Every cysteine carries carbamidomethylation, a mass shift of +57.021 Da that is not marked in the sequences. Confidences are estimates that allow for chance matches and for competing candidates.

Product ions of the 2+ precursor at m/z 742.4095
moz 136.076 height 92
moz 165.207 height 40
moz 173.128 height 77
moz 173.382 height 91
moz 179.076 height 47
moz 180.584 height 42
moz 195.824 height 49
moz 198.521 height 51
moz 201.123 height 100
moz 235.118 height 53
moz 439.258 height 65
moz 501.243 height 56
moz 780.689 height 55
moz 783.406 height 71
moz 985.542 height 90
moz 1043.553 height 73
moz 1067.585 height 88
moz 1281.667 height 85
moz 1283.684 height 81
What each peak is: 985.54 y9; 1283.68 y12 +ANL; 201.12 b2 +SL; 1067.59 b10; 1281.67 b12 +VD; 173.13 a2
Sequences that fit:
1. SLANLSRPVEVDAL [75%]
2. other [25%]

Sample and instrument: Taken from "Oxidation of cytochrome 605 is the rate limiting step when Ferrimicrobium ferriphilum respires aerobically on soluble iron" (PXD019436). Sample organism: Ferrimicrobium acidiphilum DSM 19497. Sample details: strain: DSM 19497; material: cells. The peptides come from proteins digested with trypsin. The peptide ions were fragmented by HCD; the mass spectrometer was Orbitrap Fusion.